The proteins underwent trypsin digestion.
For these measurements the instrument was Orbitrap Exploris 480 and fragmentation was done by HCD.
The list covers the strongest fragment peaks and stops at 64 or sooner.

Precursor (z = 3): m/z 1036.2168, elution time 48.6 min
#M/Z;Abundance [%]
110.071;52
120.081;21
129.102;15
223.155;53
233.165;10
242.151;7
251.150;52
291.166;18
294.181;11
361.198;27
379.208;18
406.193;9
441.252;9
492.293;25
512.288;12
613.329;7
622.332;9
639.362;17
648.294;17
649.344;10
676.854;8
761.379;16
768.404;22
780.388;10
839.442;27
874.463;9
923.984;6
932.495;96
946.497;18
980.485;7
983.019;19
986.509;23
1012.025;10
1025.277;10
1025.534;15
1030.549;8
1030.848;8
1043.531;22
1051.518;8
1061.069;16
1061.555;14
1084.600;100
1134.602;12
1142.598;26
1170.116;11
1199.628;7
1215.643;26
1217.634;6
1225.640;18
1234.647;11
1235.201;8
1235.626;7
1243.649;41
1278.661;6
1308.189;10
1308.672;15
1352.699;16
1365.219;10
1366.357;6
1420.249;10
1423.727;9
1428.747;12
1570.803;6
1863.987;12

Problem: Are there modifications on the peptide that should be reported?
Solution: Nope.

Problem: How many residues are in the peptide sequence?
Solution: A total of 28 residues.

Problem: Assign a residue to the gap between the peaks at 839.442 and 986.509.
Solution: A residue mass of 147.068, that of phenylalanine (F), matches the observed gap of 147.067.

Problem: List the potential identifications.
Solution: HIQLFEAFGVTPPVFAHMPLILNQDGSK 99%

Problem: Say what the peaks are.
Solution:
imm. H: 110.071
imm. F: 120.081
y1-H2O: 129.102
a2: 223.155
internal-IQ: 242.151
b2: 251.150
y3: 291.166
internal-PPV: 294.181
b3-H2O: 361.198
b3: 379.208
y4: 406.193
internal-PPVF: 441.252
b4: 492.293
internal-PPVFA: 512.288
b11-H2O++: 613.329
b11++: 622.332
b5: 639.362
y6: 648.294
internal-PPVFAH: 649.344
y12++: 676.854
y7: 761.379
b6: 768.404
b7: 839.442
y8: 874.463
y17-NH3++: 923.984
y17++: 932.495
b17++: 946.497
y18++: 983.019
b8: 986.509
b18++: 1012.025
b9: 1043.531
y20++: 1061.069
y10: 1084.600
y21++: 1134.602
b10: 1142.598
y22++: 1170.116
y11: 1215.643
b11-H2O: 1225.640
y23++: 1234.647
b11: 1243.649
y12: 1352.699
y13: 1423.727
y26++: 1428.747
y14: 1570.803
y17: 1863.987

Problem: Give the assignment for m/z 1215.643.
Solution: The ion y11 accounts for m/z 1215.643: the last 11 residues (MPLILNQDGSK), charge 1+.

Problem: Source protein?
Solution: Glutamate--tRNA ligase (gltX, B2UN91), residues 184 to 211.

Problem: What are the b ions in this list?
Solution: b2, b3, b4, b5, b6, b7, b8, b9, b10, b11, b17 and b18.